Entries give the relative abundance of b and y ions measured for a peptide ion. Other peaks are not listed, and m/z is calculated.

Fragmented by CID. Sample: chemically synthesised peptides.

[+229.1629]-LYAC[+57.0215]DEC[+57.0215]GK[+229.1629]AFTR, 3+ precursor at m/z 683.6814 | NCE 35
599.316:100 [y8++] | 852.412:47 [b5+] | 853.895:37 [y12++] | 534.795:22 [y7++]
937.963:16 [b12++] | 778.386:11 [b9++] | 772.363:10 [y11++] | 887.439:10 [b11++]
577.355:8 [b3+] | 737.385:8 [b4+] | 813.905:8 [b10++] | 981.455:8 [b6+]
343.254:7 [b1+] | 506.318:7 [b2+] | 656.829:3 [y9++] | 851.530:3 [y5+]
423.235:2 [y3+] | 454.779:2 [y6++] | 494.272:2 [y4+] | 908.552:2 [y6+]
276.167:1 [y2+] | 426.269:1 [y5++] | 1197.625:1 [y8+]

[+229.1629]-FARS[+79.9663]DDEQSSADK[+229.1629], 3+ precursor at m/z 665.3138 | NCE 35
501.218:100 [b6++] | 629.769:47 [b8++] | 376.276:42 [y1+] | 649.372:41 [y4+]
736.404:40 [y5+] | 809.833:40 [b12++] | 993.505:36 [y7+] | 565.740:34 [b7++]
562.340:28 [y3+] | 443.705:26 [b5++] | 491.303:24 [y2+] | 864.462:19 [y6+]
1108.532:14 [y8+] | 386.191:13 [b4++] | 377.239:12 [b1+] | 752.319:11 [b11++]
302.692:10 [b3++] | 612.283:6 [y9++] | 448.276:5 [b2+] | 673.285:5 [b9++]
1223.559:5 [y9+] | 604.377:4 [b3+] | 716.801:4 [b10++] | 554.770:3 [y8++]
886.402:3 [b5+] | 1001.429:3 [b6+] | 432.735:2 [y6++] | 497.256:2 [y7++]
695.782:2 [y10++] | 771.375:2 [b4+] | 773.833:2 [y11++] | 1130.472:2 [b7+]

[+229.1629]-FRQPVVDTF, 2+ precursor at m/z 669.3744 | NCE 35
536.311:100 [b7++] | 586.835:18 [b8++] | 478.798:8 [b6++] | 429.263:6 [b5++]
956.588:4 [b6+] | 661.398:3 [b3+] | 857.519:3 [b5+] | 267.134:2 [y2+]
533.340:2 [b2+] | 1071.615:2 [b7+]

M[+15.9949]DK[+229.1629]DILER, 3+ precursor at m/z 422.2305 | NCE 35
417.246:100 [y3+] | 368.181:82 [b4++] | 310.667:81 [b3++] | 645.357:54 [y5+]
530.330:46 [y4+] | 501.811:45 [y6++] | 175.119:34 [y1+] | 304.162:28 [y2+]
263.070:20 [b2+] | 559.324:16 [y7++] | 481.265:15 [b6++] | 735.354:9 [b4+]
545.786:7 [b7++] | 265.668:4 [y4++] | 323.182:4 [y5++] | 620.328:4 [b3+]
209.126:3 [y3++]

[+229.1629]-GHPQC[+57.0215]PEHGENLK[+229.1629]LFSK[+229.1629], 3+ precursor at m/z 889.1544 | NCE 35
1121.606:100 [y15++] | 815.988:32 [y10++] | 929.035:31 [y12++] | 424.251:21 [b2+]
972.002:17 [b13++] | 1009.051:17 [y13++] | 1028.544:15 [b14++] | 654.426:14 [y7++]
1102.078:14 [b15++] | 610.376:11 [y3+] | 723.460:11 [y4+] | 747.458:10 [y9++]
1035.488:9 [b7+] | 1080.718:8 [y5+] | 718.948:7 [y8++] | 736.831:7 [b11++]
809.393:7 [b5+] | 376.276:6 [y1+] | 463.308:6 [y2+] | 649.362:6 [b4+]
880.509:6 [y11++] | 1172.547:6 [b8+] | 540.863:5 [y5++] | 679.809:5 [b10++]
793.373:4 [b12++] | 1145.594:4 [b16++] | 287.192:3 [b1+] | 586.777:3 [b8++]
597.405:3 [y6++] | 1190.136:3 [y16++] | 1307.845:3 [y7+] | 1358.611:3 [b10+]
1493.909:3 [y9+] | 615.288:2 [b9++] | 1193.802:2 [y6+] | 1073.080:1 [y14++]
1229.568:1 [b9+] | 1472.654:1 [b11+] | 1585.738:1 [b12+]

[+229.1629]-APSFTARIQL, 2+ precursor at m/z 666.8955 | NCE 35
1032.584:100 [y9+] | 301.207:35 [b1+] | 480.777:22 [b7++] | 601.348:22 [b9++]
600.383:9 [y5+] | 632.361:7 [b4+] | 733.408:7 [b5+] | 537.319:5 [b8++]
804.445:5 [b6+] | 529.346:4 [y4+] | 701.430:4 [y6+] | 485.292:3 [b3+]
516.795:3 [y9++] | 848.499:3 [y7+] | 935.531:3 [y8+] | 300.695:2 [y5++]

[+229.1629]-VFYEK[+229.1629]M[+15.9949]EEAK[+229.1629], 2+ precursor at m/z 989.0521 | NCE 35
447.313:100 [y2+] | 1530.791:70 [b8+] | 824.936:68 [y9++] | 576.355:67 [y3+]
768.413:64 [b4+] | 1209.691:50 [y6+] | 1401.749:50 [b7+] | 1125.671:47 [b5+]
1601.829:42 [b9+] | 1648.866:40 [y9+] | 376.276:39 [y1+] | 1338.734:38 [y7+]
476.307:35 [b2+] | 605.349:31 [y6++] | 705.398:29 [y4+] | 329.239:27 [b1+]
1501.797:25 [y8+] | 639.370:24 [b3+] | 669.871:17 [y7++] | 852.433:17 [y5+]
1272.706:15 [b6+] | 765.899:10 [b8++] | 701.378:9 [b7++] | 751.402:9 [y8++]
801.418:6 [b9++] | 636.857:4 [b6++] | 563.339:2 [b5++]

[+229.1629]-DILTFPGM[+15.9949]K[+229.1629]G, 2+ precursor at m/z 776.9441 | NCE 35
734.407:100 [y5+] | 819.481:83 [b5+] | 571.365:67 [b3+] | 672.413:67 [b4+]
345.197:50 [b1+] | 982.523:50 [y7+] | 458.281:33 [b2+] | 881.475:33 [y6+]
1095.607:33 [y8+] | 739.428:17 [b9++]

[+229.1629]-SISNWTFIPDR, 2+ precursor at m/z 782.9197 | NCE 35
1178.641:100 [b8+] | 1065.557:61 [b7+] | 1390.720:61 [b10+] | 1135.553:54 [y9+]
387.199:43 [y3+] | 631.361:24 [b4+] | 817.441:23 [b5+] | 748.399:22 [y6+]
1048.521:22 [y8+] | 918.488:21 [b6+] | 934.478:21 [y7+] | 1248.637:20 [y10+]
647.351:18 [y5+] | 430.286:14 [b2+] | 500.283:14 [y4+] | 317.202:12 [b1+]
517.318:12 [b3+] | 290.146:2 [y2+]

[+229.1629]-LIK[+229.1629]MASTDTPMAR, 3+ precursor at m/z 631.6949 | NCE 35
659.894:100 [b8++] | 575.297:42 [y5+] | 710.418:14 [b9++] | 775.915:9 [y12++]
407.302:8 [b3++] | 824.464:8 [b11++] | 508.341:7 [b5++] | 859.983:7 [b12++]
472.822:6 [b4++] | 551.857:6 [b6++] | 719.373:6 [y11++] | 878.404:5 [y8+]
343.254:4 [b1+] | 474.249:4 [y4+] | 456.338:3 [b2+] | 949.441:3 [y9+]
602.380:2 [b7++] | 791.372:2 [y7+] | 1080.481:2 [y10+] | 690.324:1 [y6+]
758.944:1 [b10++]

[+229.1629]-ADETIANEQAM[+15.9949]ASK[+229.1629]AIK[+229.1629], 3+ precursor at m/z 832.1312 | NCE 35
759.409:100 [b5+] | 416.234:94 [b2+] | 1040.080:91 [y15++] | 1060.059:89 [b16++]
376.276:75 [y1+] | 1073.531:54 [b8+] | 1003.517:52 [b15++] | 1004.687:52 [y5+]
560.397:46 [y3+] | 646.325:46 [b4+] | 944.489:43 [b7+] | 545.277:40 [b3+]
967.998:40 [b14++] | 975.558:40 [y14++] | 489.360:39 [y2+] | 1075.724:38 [y6+]
538.366:32 [y6++] | 868.492:31 [y12++] | 1097.593:27 [y16++] | 647.402:26 [y8++]
917.655:26 [y4+] | 1272.627:26 [b10+] | 502.847:25 [y5++] | 711.431:22 [y9++]
1201.590:22 [b9+] | 301.207:19 [b1+] | 925.034:19 [y13++] | 459.331:15 [y4++]
611.883:11 [y7++] | 1222.759:10 [y7+] | 775.952:8 [y10++] | 1293.797:6 [y8+]
1419.662:5 [b11+] | 1490.699:4 [b12+] | 1577.731:2 [b13+]